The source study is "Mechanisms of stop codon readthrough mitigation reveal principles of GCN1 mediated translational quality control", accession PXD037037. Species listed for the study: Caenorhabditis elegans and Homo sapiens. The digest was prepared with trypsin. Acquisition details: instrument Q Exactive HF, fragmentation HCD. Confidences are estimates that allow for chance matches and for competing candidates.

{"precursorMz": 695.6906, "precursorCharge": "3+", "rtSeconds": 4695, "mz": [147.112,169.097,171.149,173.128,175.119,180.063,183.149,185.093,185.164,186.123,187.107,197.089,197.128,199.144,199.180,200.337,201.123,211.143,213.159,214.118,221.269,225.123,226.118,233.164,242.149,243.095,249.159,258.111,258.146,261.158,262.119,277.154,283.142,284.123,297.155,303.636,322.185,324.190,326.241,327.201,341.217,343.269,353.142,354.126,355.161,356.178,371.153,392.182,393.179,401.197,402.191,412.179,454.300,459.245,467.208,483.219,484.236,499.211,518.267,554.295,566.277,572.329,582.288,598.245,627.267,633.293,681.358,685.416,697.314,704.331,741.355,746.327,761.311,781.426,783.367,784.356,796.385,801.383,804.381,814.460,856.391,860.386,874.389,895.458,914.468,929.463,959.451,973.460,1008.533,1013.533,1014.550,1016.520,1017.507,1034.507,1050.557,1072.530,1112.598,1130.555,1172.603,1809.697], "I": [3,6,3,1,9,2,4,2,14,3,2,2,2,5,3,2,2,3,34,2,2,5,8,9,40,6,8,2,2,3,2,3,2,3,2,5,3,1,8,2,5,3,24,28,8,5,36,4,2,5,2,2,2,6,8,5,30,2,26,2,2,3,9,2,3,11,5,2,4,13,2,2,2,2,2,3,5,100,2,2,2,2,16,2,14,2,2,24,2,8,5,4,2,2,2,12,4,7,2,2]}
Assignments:
175.119 y(1) +R
518.267 y(4) +SQQ
633.293 y(5) +D
704.331 y(6) +A
801.383 y(7) +P
401.197 y(7)(2+)
914.468 y(8) +L
1013.533 y(9) +V
1112.598 y(10) +V
277.154 b(2) +IY
392.182 b(3) +D
746.327 b(6) +PQE
874.389 b(8) +GA
973.460 b(9) +V
1072.530 b(10) +V
783.367 y(7)-H2O
784.356 y(7)-NH3
249.159 a(2)
284.123 PAD internal
327.201 GAVV internal
355.161 PQE internal
371.153 PADS internal
412.179 PQEG internal
483.219 PQEGA internal
499.211 PADSQ internal
582.288 PQEGAV internal
Top hit: IYDPQEGAVVVLPADSQQR
Chance of being right: 0.99
Modifications: none; Monoisotopic mass: 2084.0538 Da; Explained intensity: 47%; Backbone bonds with an ion: 12 of 18; From protein: Testis-expressed protein 10 (TEX10, Q9NXF1); Location: 599-617; Measured neutral mass: 2084.050 Da; Order not shown by the fragments: I1-Y2, P4-E6, G7-A8, S16-Q18